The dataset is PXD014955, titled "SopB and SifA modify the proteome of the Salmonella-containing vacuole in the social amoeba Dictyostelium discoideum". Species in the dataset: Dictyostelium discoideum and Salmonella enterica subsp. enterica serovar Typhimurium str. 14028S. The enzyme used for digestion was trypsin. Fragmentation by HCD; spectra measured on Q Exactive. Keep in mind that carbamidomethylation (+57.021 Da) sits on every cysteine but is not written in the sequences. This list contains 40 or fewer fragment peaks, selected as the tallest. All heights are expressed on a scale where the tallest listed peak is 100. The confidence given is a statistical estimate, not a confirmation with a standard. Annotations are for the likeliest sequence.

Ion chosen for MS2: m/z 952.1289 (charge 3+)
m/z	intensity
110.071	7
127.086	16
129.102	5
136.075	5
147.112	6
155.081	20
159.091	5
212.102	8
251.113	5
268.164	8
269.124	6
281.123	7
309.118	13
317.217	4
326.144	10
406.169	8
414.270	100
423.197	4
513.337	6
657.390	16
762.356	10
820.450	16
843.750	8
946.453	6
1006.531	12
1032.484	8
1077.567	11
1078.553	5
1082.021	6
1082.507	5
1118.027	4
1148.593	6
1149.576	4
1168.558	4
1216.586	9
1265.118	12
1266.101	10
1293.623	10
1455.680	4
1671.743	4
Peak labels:
147.112 → y1
317.217 → y3
414.270 → y4
513.337 → y5
657.390 → y7
820.450 → y8
1006.531 → y9
1077.567 → y10
1032.484 → y19^2
1082.021 → y20^2
1216.586 → y23^2
1265.118 → y24^2
1293.623 → y25^2
155.081 → b2
269.124 → b3
326.144 → b4
423.197 → b5
129.102 → y1-H2O
251.113 → b3-H2O
309.118 → b4-NH3
406.169 → b5-NH3
127.086 → a2
946.453 → precursor-NH3^3
212.102 → internal PN
268.164 → internal PGL
110.071 → immonium H
136.075 → immonium Y
159.091 → immonium W
Best candidate: GPNGPPTAVGAQHSQCFAAWYGSVPGLK
Estimated confidence: 99%
Explained intensity: 83%; Bonds covered: 14 of 27; Protein match: Pyruvate dehydrogenase E1 component subunit beta, mitochondrial (pdhB, Q86HX0); Position in protein: 142-169